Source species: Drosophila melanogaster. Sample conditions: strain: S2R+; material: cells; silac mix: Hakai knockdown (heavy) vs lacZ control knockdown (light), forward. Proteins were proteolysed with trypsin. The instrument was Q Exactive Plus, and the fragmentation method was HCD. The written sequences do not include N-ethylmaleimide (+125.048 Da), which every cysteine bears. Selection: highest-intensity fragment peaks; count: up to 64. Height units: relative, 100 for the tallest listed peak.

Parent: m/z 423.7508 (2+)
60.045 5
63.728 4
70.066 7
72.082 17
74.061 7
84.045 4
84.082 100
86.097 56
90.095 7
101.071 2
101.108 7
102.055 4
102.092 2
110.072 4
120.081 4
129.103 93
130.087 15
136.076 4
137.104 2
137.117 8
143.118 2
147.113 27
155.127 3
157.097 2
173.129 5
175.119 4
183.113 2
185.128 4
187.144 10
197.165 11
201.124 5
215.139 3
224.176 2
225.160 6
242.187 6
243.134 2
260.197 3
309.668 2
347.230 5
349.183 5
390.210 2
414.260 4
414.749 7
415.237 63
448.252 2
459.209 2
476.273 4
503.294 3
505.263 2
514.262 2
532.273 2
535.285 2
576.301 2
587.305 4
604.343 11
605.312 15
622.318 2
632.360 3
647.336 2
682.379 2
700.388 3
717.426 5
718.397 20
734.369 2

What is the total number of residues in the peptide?
Peptide length = 7 residues.

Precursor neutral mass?
Multiplying (m/z − 1.00728) by 2 gives a neutral mass of 845.487 Da.

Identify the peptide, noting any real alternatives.
KLEESLK
P(correct): 99%

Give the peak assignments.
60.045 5 immonium S
63.728 4 none
70.066 7 none
72.082 17 none
74.061 7 none
84.045 4 immonium E-H2O
84.082 100 immonium K-NH3
86.097 56 immonium L/I
90.095 7 none
101.071 2 none
101.108 7 a1
102.055 4 immonium E
102.092 2 none
110.072 4 none
120.081 4 none
129.103 93 y1-H2O
130.087 15 y1-NH3
136.076 4 none
137.104 2 none
137.117 8 none
143.118 2 none
147.113 27 y1
155.127 3 none
157.097 2 none
173.129 5 none
175.119 4 none
183.113 2 none
185.128 4 none
187.144 10 none
197.165 11 none
201.124 5 none
215.139 3 none
224.176 2 b2-H2O
225.160 6 b2-NH3
242.187 6 b2
243.134 2 none
260.197 3 y2
309.668 2 none
347.230 5 y3
349.183 5 none
390.210 2 none
414.260 4 none
414.749 7 prec-H2O++
415.237 63 prec-NH3++
448.252 2 none
459.209 2 internal LEES
476.273 4 y4
503.294 3 none
505.263 2 none
514.262 2 none
532.273 2 none
535.285 2 none
576.301 2 none
587.305 4 b5
604.343 11 none
605.312 15 y5
622.318 2 none
632.360 3 none
647.336 2 none
682.379 2 b6-H2O
700.388 3 b6
717.426 5 none
718.397 20 y6
734.369 2 none